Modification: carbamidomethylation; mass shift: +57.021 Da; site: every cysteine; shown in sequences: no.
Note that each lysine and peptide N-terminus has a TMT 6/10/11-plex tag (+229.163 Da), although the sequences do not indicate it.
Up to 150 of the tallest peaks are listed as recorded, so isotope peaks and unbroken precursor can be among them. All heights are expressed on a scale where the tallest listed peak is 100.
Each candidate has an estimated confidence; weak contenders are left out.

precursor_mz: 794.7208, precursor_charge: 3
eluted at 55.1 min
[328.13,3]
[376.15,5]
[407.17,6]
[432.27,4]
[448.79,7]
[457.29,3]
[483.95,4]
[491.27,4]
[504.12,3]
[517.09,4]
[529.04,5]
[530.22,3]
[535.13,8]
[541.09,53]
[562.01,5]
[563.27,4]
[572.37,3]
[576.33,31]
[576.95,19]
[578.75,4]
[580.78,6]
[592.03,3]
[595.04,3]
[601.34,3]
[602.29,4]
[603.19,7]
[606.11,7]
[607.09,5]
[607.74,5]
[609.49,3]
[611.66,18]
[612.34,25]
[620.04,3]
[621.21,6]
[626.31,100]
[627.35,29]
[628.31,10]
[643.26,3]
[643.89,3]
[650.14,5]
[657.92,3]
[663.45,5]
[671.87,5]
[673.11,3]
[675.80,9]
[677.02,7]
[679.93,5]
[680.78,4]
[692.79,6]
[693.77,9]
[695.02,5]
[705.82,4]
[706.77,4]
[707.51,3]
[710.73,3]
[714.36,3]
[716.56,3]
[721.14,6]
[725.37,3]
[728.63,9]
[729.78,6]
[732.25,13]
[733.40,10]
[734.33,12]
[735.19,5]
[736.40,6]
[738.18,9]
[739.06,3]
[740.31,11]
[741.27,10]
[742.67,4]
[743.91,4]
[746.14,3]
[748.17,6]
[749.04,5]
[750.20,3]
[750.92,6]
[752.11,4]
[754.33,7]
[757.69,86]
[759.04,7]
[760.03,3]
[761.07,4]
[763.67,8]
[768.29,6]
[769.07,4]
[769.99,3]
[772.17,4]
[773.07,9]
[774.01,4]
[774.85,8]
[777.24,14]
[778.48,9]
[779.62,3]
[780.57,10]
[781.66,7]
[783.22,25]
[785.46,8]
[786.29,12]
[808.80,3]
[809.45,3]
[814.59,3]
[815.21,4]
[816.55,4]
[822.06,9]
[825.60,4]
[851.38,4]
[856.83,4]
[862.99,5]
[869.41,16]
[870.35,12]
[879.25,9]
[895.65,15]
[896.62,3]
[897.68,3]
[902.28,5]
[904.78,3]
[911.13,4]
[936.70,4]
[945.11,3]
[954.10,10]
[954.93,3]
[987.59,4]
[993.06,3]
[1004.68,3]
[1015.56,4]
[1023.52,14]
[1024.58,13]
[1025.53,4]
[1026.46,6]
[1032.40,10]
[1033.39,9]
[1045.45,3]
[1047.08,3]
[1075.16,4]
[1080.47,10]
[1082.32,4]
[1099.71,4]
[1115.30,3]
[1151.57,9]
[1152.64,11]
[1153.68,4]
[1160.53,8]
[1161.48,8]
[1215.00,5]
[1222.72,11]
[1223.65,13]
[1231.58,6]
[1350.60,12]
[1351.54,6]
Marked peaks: 432.27 [y3+], 541.09 [b7++], 576.33 [b8++], 601.34 [b3+], 611.66 [b9++], 626.31 [y5+], 627.35 [y5+ isotope], 675.80 [b10++], 714.36 [b4-H2O+], 732.25 [b4+], 740.31 [y6+], 757.69 [b11++], 822.06 [b12++], 869.41 [y7+], 879.25 [b13++], 1023.52 [b6+], 1032.40 [y8+], 1080.47 [b7+], 1151.57 [b8+], 1160.53 [y9+], 1222.72 [b9+], 1231.58 [y10+], 1350.60 [b10+], 1351.54 [b10+ isotope]
Peptide candidates:
  EIEMYQGAAQYENPPHIY | 99%
Modifications: only the fixed ones
Chemical formula: C105[13C]4H157N24[15N]O33S
Error: +8.6 ppm
Share of listed intensity explained: 40%
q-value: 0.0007
Neutral mass: 2381.141 Da
Peptide ends: one end was not made by the enzyme
Residues whose order the peaks leave open: E1-E3, Y5-Q6, H16-Y18

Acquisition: This sample is of Homo sapiens origin. Conditions of this sample: material: cells (streptavidin-enriched proximity-labeled proteins); genotype: doxycycline-inducible AT1R-APEX overexpression; extract: biotin-streptavidin enrichment; method: TMT multiplexed labeling, Orbitrap. The peptides come from proteins digested with trypsin. Fragment ions were generated by CID. Expect fragment mass errors of up to 0.5 m/z.